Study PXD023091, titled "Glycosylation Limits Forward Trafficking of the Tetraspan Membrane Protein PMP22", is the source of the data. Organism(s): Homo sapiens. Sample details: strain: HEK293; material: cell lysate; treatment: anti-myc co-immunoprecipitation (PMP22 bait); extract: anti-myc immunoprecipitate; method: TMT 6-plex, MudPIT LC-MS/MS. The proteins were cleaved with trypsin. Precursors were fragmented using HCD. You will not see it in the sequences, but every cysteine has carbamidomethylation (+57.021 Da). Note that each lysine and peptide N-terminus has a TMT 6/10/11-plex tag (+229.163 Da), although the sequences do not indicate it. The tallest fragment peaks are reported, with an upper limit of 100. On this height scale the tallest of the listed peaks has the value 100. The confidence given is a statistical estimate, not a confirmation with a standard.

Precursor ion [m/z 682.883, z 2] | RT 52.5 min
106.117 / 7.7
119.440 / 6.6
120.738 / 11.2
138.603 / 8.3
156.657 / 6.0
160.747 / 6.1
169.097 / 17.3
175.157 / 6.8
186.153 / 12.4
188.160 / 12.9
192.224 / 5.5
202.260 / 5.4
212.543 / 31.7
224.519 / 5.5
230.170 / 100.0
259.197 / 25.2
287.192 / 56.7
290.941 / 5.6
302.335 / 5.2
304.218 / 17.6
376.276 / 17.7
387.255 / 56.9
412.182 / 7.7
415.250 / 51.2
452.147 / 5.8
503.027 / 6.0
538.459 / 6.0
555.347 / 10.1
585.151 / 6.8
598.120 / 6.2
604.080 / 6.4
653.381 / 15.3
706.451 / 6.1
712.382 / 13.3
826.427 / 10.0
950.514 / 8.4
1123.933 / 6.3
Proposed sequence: GQPAENYK
Confidence: fairly high, 95%
Competing matches: none in contention
Mods: only the fixed ones; Chemical formula: C55[13C]8H99N13[15N]2O18; Backbone bonds with an ion: 5 of 7; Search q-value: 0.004; Measured neutral mass: 1363.751 Da
What each peak is: 169.10 internal-PA, 230.17 whole tag, 259.20 a1, 287.19 b1, 376.28 y1, 387.26 a2, 412.18 internal-PAEN, 415.25 b2, 653.38 y3, 712.38 b5, 826.43 b6, 950.51 y6